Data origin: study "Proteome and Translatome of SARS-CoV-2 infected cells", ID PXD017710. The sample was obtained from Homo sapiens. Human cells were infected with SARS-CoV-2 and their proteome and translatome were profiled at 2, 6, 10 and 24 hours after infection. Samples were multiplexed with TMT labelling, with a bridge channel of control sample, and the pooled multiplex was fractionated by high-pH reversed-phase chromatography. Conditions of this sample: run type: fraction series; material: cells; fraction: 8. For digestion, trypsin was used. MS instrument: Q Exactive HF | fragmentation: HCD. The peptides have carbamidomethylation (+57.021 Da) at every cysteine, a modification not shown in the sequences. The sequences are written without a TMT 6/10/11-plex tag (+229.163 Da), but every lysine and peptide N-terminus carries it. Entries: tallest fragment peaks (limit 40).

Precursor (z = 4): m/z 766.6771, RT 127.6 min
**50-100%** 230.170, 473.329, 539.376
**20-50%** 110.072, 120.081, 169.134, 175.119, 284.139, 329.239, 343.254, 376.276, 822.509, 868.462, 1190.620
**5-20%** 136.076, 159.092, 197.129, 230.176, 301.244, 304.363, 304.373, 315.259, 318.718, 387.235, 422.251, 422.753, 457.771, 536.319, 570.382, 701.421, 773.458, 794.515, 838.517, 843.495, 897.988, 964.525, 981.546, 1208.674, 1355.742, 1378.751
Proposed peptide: VPIPWVSGTSASTPVFGGILSLINEHR (fairly high)
Monoisotopic mass: 3062.6756 Da | Error: +1.2 ppm | Bond coverage: 8 of 26 | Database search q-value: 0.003 | Taxon: Homo sapiens | Observed mass: 3062.679 Da | Order not fixed by the main ion series: P2-I3, P4-W5, V6-V15, G17-I19, S21-H26
Marked peaks: 110.07 Imm-H; 120.08 Imm-F; 159.09 Imm-W; 175.12 y1; 230.17 tag ion; 301.24 a1; 329.24 b1; 539.38 b3; 794.52 a5; 822.51 b5; 868.46 y7; 964.53 y8-NH3; 981.55 y8; 1208.67 y11; 1355.74 y12